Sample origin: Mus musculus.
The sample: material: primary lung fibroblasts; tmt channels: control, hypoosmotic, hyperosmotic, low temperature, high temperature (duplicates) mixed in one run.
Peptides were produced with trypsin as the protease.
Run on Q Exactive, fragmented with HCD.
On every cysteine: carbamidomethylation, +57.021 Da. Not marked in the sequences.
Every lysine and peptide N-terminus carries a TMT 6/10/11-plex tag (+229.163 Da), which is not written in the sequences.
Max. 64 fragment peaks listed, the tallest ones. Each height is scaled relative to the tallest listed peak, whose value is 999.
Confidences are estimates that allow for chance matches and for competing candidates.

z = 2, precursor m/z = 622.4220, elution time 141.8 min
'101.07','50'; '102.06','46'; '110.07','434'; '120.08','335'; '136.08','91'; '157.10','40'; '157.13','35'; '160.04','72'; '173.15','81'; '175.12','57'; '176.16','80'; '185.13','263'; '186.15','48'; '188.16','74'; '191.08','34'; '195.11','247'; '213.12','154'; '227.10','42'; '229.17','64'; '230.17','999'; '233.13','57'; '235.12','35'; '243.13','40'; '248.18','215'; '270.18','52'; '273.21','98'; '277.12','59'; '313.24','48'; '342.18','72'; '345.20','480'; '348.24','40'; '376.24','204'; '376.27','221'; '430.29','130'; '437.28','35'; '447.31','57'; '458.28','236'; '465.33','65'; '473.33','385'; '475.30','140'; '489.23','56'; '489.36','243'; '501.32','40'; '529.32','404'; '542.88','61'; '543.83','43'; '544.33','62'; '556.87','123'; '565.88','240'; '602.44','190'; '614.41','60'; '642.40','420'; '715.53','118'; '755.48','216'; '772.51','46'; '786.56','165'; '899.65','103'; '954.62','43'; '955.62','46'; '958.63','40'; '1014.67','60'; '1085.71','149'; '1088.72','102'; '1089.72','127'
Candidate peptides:
1. LDALLIK (0.40)
2. LDLALIK (0.20)
3. DLLALIK (0.10)
Explained peaks (first sequence):
230.17 tag ion
642.40 b4
529.32 b3
489.36 y2
458.28 b2
376.27 y1
755.48 b5
602.44 y3
786.56 y5
430.29 a2
715.53 y4
614.41 a4
501.32 a3